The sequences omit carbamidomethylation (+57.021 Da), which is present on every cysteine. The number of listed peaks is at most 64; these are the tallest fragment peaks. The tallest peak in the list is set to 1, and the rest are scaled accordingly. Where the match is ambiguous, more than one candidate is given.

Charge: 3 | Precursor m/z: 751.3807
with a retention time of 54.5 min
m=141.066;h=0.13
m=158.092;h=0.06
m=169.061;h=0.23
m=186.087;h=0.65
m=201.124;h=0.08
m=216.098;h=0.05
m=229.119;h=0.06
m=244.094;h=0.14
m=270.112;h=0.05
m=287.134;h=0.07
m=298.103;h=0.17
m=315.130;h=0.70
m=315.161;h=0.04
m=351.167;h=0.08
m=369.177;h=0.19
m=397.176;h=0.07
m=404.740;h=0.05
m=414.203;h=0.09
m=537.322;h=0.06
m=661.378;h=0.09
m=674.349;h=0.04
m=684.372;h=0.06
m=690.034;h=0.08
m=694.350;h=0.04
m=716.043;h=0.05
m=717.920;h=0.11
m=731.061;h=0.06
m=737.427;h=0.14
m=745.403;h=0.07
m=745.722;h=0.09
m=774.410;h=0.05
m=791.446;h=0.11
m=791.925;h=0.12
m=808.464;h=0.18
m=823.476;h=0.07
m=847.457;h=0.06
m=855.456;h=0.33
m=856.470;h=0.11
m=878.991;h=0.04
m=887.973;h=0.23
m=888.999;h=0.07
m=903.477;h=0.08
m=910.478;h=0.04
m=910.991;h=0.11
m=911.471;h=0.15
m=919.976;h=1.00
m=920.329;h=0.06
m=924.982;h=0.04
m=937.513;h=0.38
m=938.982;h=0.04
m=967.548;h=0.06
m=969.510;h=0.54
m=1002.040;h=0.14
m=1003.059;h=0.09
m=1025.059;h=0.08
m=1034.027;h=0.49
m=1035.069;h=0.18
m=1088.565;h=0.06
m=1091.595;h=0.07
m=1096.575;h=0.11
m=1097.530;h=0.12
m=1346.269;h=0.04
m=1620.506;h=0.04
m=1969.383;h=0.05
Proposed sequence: ANEVEQM[+15.9949]IRDLEASIARYK (very high)
Formula: C95H158N28O33S | Calculated monoisotopic mass: 2251.1267 Da | Precursor mass error: -2.8 ppm | Share of listed intensity explained: 69% | Bonds covered: 10 of 18 | From protein: Cytoplasmic dynein 1 heavy chain 1 (DYNC1H1, Q14204) | Protein positions: 3430-3448 | Order not fixed by the main ion series: A1-N2, Q6-M7, R9-L11, S14-I15, A16-K19
What each peak is:
537.322,y4
737.427,y6
808.464,y7
404.740,y7 2+
937.513,y8
661.378,y11 2+
717.920,y12 2+
855.456,y14 2+
919.976,y15 2+
969.510,y16 2+
1034.027,y17 2+
186.087,b2
315.130,b3
414.203,b4
791.446,y7-NH3
887.973,y15-CH4SO 2+
911.471,y15-NH3 2+
169.061,b2-NH3
298.103,b3-NH3
397.176,b4-NH3
158.092,a2
287.134,a3
745.722,p-NH3 3+
201.124,internal SI
216.098,internal NE-CO
229.119,internal EV
244.094,internal NE

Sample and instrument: Sample source (organism): Homo sapiens. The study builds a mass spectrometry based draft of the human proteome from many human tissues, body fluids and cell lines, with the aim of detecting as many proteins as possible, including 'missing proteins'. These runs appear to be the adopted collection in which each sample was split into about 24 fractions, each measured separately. The sample was digested using trypsin. Fragmented using HCD.